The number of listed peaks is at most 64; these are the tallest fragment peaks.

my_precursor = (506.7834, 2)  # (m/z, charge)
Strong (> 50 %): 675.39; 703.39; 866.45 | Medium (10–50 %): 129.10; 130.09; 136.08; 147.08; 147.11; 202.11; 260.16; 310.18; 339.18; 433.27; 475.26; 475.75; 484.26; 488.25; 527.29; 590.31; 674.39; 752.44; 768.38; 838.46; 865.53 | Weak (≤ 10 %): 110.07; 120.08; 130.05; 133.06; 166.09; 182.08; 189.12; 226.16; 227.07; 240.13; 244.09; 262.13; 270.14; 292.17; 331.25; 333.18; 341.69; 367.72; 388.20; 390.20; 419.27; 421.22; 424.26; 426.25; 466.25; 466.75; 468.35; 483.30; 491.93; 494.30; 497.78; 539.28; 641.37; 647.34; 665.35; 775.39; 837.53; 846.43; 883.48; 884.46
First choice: (pyro)-QARPPGIYK
Est. probability: 0.98
Could also be: nothing close
Modifications: cyclisation to pyroglutamate on the N-terminus
Matched intensity: 51%
Source protein: mRNA-capping enzyme (RNGTT, O60942)
Species: Homo sapiens
Neutral mass: 1011.552 Da
Order not shown by the fragments: Q1-R3, P4-G6
Matched peaks:
mz,ion
129.10,y1-H2O
130.09,y1-NH3
136.08,Imm-Y
147.11,y1
292.17,y2-H2O
310.18,y2
339.18,b3
590.31,b6
674.39,y6
675.39,a7
703.39,b7
838.46,a8
866.45,b8

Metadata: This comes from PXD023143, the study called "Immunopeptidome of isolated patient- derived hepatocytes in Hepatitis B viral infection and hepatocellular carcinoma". Sample: Homo sapiens. The sample: extract: HLA-I bound peptides (immunoprecipitation). The peptides were analyzed without enzymatic digestion. Acquired on Orbitrap Fusion Lumos with HCD.